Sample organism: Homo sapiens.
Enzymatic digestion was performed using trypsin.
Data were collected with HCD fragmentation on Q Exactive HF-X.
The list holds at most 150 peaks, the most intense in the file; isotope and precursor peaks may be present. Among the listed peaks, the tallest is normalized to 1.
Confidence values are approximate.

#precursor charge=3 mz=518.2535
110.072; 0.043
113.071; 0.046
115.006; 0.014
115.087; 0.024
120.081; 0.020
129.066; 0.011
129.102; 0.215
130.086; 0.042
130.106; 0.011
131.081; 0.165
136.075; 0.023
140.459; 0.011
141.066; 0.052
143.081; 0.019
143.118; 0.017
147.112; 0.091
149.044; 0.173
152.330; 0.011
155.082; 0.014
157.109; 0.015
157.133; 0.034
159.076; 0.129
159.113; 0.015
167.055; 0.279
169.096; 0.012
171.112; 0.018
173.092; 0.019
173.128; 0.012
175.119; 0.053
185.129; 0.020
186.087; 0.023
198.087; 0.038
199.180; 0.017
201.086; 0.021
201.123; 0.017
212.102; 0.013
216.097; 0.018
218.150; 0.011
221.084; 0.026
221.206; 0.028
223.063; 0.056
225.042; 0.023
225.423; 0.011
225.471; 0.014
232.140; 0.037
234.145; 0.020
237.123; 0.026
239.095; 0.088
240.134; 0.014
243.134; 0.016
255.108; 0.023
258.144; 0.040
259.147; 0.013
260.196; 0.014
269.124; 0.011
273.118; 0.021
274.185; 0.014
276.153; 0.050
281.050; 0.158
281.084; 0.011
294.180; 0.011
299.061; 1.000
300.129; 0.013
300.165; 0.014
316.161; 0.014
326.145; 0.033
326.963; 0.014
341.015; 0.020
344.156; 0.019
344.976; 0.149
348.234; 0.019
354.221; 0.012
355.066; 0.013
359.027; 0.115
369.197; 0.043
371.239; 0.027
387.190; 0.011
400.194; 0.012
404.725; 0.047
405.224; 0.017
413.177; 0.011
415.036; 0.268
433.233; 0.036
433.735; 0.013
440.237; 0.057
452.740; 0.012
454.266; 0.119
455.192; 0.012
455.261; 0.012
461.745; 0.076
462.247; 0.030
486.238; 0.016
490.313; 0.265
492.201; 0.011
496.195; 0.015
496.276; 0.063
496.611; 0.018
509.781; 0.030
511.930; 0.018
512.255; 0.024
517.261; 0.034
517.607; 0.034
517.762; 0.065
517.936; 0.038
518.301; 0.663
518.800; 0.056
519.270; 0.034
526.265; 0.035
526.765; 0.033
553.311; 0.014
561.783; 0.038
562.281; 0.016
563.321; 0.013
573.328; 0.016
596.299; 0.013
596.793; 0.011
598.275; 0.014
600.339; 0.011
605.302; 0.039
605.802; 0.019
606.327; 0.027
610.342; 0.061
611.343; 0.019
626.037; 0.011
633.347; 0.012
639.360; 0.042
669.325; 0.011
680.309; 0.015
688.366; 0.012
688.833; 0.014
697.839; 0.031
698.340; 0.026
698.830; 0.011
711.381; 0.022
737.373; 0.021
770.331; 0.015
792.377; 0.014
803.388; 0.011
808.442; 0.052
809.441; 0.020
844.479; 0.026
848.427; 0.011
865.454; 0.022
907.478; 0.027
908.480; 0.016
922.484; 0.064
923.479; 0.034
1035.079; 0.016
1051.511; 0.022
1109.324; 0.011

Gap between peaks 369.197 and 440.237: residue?
The interval measures 71.040 and matches alanine (A), residue mass 71.037.

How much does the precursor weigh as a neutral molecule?
It is 1551.739 Da, since (m/z − 1.00728) × 3 gives that value.

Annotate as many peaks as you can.
* 175.119 = y1
* 232.140 = y2
* 369.197 = y3
* 440.237 = y4
* 553.311 = y5
* 610.342 = y6
* 711.381 = y7
* 808.442 = y8
* 404.725 = y8++
* 865.454 = y9
* 433.233 = y9++
* 922.484 = y10
* 461.745 = y10++
* 1051.511 = y11
* 526.265 = y11++
* 561.783 = y12++
* 605.302 = y13++
* 669.325 = y15++
* 697.839 = y16++
* 159.076 = b2
* 216.097 = b3
* 273.118 = b4
* 344.156 = b5
* 157.109 = y1-H2O
* 848.427 = y9-NH3
* 452.740 = y10-H2O++
* 596.299 = y13-H2O++
* 596.793 = y13-NH3++
* 688.833 = y16-H2O++
* 141.066 = b2-H2O
* 198.087 = b3-H2O
* 255.108 = b4-H2O
* 326.145 = b5-H2O
* 413.177 = b6-H2O
* 131.081 = a2
* 316.161 = a5
* 512.255 = prec-H2O+++
* 186.087 = int(GGA)
* 212.102 = int(GGP)
* 110.072 = imm. H
* 405.224 = y8++ iso1
* 433.735 = y9++ iso1
* 462.247 = y10++ iso1
* 526.765 = y11++ iso1
* 562.281 = y12++ iso1
* 605.802 = y13++ iso1
* 611.343 = y6 iso1
* 698.340 = y16++ iso1
* 809.441 = y8 iso1

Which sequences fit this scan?
GTGGASAEGGPTGLAHGR
Estimated confidence: near certain

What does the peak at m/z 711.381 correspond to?
The peak at m/z 711.381 belongs to y7, i.e. the last 7 residues (TGLAHGR), charge 1+.

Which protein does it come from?
Zinc finger protein 503 (ZNF503, Q96F45), residues 266 to 283.

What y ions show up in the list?
y1, y2, y3, y4, y5, y6, y7, y8, y9, y10, y11, y12, y13, y15 and y16.

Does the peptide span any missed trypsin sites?
Missed sites: 0.